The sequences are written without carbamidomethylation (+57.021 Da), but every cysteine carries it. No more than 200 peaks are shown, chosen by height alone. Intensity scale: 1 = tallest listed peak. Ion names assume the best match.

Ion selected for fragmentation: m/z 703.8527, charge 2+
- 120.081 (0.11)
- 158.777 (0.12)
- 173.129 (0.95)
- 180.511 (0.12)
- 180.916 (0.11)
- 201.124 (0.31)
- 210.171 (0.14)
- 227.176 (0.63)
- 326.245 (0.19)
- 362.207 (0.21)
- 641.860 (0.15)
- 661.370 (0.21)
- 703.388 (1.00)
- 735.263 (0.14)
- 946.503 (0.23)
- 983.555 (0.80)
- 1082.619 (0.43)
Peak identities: [(362.207, "y4"), (661.370, "y6"), (946.503, "y9"), (201.124, "b2"), (173.129, "a2")]
Assignment: SIEMDGLLWGASK
Confidence in the match: highly likely, 90%
Other candidates: nothing close
Mods: none | Calculated monoisotopic mass: 1405.6912 Da | Precursor mass error: -0.2 ppm | Explained intensity: 33% | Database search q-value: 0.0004 | Precursor neutral mass: 1405.691 Da | Stretches of unproven order: S1-I2, E3-M4, D5-L7, L8-W9, G10-K13

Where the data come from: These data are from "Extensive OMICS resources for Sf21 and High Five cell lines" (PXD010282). Organisms in this study: Spodoptera frugiperda and Trichoplusia ni. Sample details: strain: High Five; material: cells; extract: tryptic peptides, high pH reversed-phase prefractionated; method: MaxQuant Andromeda peak list, HCD FTMS. The protein sample was treated with trypsin for digestion. Note that fragments of known charge are reported as if singly charged.